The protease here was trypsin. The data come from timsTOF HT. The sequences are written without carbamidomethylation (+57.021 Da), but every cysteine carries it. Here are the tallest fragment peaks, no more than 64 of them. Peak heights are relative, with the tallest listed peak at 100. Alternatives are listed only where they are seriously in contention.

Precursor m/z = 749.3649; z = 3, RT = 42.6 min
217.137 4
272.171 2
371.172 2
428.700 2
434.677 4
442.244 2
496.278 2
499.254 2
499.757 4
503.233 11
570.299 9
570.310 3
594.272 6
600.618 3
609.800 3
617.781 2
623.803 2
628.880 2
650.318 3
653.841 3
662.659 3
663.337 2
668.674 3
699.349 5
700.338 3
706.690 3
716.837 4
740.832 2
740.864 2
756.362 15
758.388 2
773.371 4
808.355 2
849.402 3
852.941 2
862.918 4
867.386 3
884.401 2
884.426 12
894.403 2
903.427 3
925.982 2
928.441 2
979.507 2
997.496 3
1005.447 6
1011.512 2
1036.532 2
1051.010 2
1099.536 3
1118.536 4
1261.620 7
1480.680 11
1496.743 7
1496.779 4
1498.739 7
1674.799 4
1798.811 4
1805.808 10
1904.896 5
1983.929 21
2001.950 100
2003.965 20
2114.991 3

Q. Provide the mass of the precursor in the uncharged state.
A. Evaluating 3 × (m/z − 1.00728) gives 2245.073 Da.

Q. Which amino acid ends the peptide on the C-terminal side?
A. The residue is lysine (K).

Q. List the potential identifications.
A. MLPVMEHFYTLQGEGAHTGK
ID confidence: 99%

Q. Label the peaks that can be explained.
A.
  442.244 y4
  570.299 y6
  699.349 y7
  756.362 y8
  884.426 y9
  997.496 y10
  499.254 y10^2
  1261.620 y12
  773.371 y14^2
  1674.799 y15
  1805.808 y16
  903.427 y16^2
  1904.896 y17
  2001.950 y18
  2114.991 y19
  867.386 y9-17
  979.507 y10-18
  1983.929 y18-18
  894.403 b16-17^2
  217.137 a2
  594.272 internal-PVMEH

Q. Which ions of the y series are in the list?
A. y4, y6, y7, y8, y9, y10, y12, y14, y15, y16, y17, y18 and y19.

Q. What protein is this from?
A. 7-carboxy-7-deazaguanine synthase (queE, A0A3M7LGA7), residues 14 to 33.